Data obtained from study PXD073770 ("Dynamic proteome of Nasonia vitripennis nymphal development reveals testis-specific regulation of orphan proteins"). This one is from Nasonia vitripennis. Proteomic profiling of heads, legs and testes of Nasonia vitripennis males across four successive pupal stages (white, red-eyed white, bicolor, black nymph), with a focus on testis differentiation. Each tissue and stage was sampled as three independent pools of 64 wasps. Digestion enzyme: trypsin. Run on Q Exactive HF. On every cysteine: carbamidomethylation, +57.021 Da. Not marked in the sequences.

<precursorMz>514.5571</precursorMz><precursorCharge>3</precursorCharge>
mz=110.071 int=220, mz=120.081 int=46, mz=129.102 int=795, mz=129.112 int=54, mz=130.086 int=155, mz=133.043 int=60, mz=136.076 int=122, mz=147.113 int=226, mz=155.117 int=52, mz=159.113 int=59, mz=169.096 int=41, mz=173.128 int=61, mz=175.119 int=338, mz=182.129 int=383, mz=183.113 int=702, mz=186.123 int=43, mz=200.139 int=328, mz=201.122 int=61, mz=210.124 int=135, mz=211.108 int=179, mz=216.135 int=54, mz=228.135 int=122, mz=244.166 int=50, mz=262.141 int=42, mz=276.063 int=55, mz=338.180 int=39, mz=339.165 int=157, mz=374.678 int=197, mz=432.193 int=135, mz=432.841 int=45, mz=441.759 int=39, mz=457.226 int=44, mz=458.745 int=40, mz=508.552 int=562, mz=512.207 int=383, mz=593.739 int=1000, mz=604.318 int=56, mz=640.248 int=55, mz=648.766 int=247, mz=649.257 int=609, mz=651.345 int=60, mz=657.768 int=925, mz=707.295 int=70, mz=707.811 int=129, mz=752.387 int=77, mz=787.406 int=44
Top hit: QVQYCDRECQR
Match confidence: firm, 99%
Mods: only the fixed ones
Formula: C60H96N22O22S2
Calculated mass: 1540.6511 Da
Precursor mass error: -1.1 ppm
Source protein: MYND-type domain-containing protein (100122719, A0A7M7G8F1)
Protein positions: 356-366
Neutral mass: 1540.649 Da
What each peak is:
imm(R) 129.112
imm(C(cam)) 133.043
imm(Y) 136.076
y1 175.119
a2 200.139
b2-H2O 210.124
b2-NH3 211.108
b2 228.135
internal-CD 276.063
b3-H2O 338.180
b3-NH3 339.165
y5++ 374.678
y6++ 432.193
parent-H2O+++ 508.552
y7++ 512.207
y8++ 593.739
y9-H2O++ 648.766
y9-NH3++ 649.257
y9++ 657.768
y10++ 707.295